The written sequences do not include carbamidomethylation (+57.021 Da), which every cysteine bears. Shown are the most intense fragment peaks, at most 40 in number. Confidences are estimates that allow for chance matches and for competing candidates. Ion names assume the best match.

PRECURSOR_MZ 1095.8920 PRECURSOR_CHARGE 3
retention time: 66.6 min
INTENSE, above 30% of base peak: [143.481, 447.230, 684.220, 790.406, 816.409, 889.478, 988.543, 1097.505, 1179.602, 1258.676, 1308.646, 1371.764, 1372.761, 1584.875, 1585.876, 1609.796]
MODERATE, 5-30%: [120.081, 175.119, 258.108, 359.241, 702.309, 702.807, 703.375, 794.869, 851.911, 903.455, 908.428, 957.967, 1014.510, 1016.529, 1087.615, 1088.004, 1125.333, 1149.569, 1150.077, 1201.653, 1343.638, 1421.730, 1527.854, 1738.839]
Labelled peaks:
ion	m/z
y1 +R	175.119
y3 +IA	359.241
y6 +TQD	703.375
y7 +S	790.406
y8 +V	889.478
y9 +V	988.543
y10 +V	1087.615
y11 +N	1201.653
y12 +G	1258.676
y13 +L	1371.764
y15 +GV	1527.854
y16 +G	1584.875
b13(2+)	702.807
b15(2+) +IA	794.869
b18(2+) +LGG	908.428
b19(2+) +V	957.967
b20(2+) +L	1014.510
b23(2+) +GNV	1149.569
int. AAD	258.108
imm. F	120.081
b23(2+) isotope	1150.077
y13 isotope	1372.761
y16 isotope	1585.876
Peptide: M[Oxidation]KPGCEQ[Ammonia-loss]FAVAADIALGGVLGNVVVSTQDIAR
Certainty: unlikely, 25%
Next best: MKP[Oxidation]GCEQ[Ammonia-loss]FAVAADIALGGVLGNVVVSTQDIAR [unlikely, 10%]

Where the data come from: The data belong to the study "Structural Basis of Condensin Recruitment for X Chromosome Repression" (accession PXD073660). Material from Caenorhabditis elegans was analysed. Recorded for this sample: treatment: BS3 cross-linking; dose: 0.5 mM BS3; extract: in-gel trypsin digest of cross-linked bands. Proteolytic enzyme: trypsin. Measurements were performed with Orbitrap Ascend as the instrument.